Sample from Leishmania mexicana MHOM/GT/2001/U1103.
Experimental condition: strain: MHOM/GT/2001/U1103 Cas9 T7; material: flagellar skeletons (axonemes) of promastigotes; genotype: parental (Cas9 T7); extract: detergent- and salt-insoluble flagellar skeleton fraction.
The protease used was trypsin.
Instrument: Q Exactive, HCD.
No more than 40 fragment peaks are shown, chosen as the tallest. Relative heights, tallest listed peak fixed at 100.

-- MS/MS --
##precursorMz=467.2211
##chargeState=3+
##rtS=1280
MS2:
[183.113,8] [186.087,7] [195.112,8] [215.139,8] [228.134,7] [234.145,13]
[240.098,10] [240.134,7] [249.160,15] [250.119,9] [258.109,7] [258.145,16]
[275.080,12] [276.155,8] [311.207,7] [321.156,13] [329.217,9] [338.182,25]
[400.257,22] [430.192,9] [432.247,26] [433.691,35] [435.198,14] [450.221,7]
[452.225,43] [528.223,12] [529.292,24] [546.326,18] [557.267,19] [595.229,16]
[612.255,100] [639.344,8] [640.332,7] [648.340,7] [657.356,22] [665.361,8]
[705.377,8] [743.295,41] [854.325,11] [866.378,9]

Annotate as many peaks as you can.
338.182 y2 +YR, 452.225 y3 +N, 612.255 y4 +C(cam), 743.295 y5 +M, 329.217 b3 +KVT, 400.257 b4 +A, 529.292 b5 +E, 657.356 b6 +Q, 321.156 y2-NH3, 435.198 y3-NH3, 595.229 y4-NH3, 854.325 y6-NH3, 311.207 b3-H2O, 639.344 b6-H2O, 640.332 b6-NH3, 240.098 EQ-H2O internal, 258.109 EQ internal, 275.080 C(cam)N internal, 430.192 TAEQ internal

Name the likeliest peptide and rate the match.
KVTAEQMC(cam)NYR, probability 99%

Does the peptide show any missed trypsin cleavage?
Missed cleavage count: 1; located after K1.

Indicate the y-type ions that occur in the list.
y2, y3, y4 and y5.